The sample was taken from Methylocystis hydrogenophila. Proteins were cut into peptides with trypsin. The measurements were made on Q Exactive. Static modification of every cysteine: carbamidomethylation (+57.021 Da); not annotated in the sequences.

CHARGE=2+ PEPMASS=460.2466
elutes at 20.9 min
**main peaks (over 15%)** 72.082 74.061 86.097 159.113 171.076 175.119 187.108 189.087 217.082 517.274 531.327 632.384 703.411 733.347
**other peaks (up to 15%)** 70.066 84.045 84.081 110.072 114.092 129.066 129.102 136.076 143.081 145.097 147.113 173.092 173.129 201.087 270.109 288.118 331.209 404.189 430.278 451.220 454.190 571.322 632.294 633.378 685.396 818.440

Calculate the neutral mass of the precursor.
The neutral mass is 918.479 Da, from (m/z − 1.00728) × 2.

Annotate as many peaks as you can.
175.119: y1 +R, 331.209: y3 +GV, 430.278: y4 +V, 531.327: y5 +T, 703.411: y7 +AT, 818.440: y8 +D, 217.082: b2 +TD, 288.118: b3 +A, 685.396: y7-18, 270.109: b3-18, 74.061: a1, 189.087: a2, 145.097: AT-28 internal, 173.092: AT internal, 72.082: imm. V

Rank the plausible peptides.
TDATTVGVR (confidence 0.99)

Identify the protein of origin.
TolC family protein (F7D13_03790, A0ABX6EEG2, Methylocystis rosea), residues 323 to 331 (other genes whose proteins hold it: 1).

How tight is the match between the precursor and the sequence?
m/z calculated: 460.2458. Resulting error: +1.7 ppm.

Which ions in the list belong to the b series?
b2 and b3.